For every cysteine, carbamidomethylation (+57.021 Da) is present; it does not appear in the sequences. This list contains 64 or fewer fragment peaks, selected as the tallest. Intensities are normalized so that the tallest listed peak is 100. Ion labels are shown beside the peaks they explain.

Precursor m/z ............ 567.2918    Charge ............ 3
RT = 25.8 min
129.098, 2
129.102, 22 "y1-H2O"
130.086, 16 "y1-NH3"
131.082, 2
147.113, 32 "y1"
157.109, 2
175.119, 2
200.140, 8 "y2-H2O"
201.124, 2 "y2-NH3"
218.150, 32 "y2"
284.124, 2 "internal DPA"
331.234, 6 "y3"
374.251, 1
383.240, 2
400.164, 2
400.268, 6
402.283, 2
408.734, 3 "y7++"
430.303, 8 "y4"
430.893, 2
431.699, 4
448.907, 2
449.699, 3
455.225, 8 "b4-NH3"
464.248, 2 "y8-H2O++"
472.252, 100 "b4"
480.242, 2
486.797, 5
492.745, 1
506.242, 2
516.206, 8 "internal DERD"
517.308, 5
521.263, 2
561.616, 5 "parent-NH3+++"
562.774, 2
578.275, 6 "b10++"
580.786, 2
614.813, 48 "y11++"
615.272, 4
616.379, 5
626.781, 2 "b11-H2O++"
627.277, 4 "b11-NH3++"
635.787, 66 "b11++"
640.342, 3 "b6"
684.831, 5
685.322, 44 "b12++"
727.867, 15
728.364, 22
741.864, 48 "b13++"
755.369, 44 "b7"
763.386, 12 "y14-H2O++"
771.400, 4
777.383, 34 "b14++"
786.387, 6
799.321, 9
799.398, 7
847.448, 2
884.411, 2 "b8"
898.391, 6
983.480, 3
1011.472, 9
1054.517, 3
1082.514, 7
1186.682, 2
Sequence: RSLDPADERDDVLAK - almost certain, 99%
Modified residues: none
Molecular formula: C70H118N22O27
Calculated monoisotopic mass: 1698.8537 Da
Explained intensity: 78%
Bond coverage: 9 of 14
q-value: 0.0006
Observed mass: 1698.854 Da
Stretches of unproven order: R1-D4, P5-A6, R9-D10

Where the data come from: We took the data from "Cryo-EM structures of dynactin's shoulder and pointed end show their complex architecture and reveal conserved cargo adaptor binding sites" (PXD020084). The sample was prepared from Homo sapiens. Structural study of the dynactin complex combining cryo-EM with crosslinking mass spectrometry to build models of the shoulder and pointed end. Purified dynactin was crosslinked with BS3, digested, and crosslinked peptides were enriched by strong cation exchange and size exclusion chromatography fractionation before LC-MS/MS; crosslinks support subunit assignment. Sample details: run type: fraction series; material: purified dynactin complex from brain; treatment: BS3 crosslinking; dose: 1.5 mM BS3; time: 2 hours crosslinking at 4 °C; extract: strong cation exchange crosslink enrichment; fraction: SCX fractions 20-21. Enzyme used for proteolysis: trypsin. Measured on Orbitrap Fusion Lumos.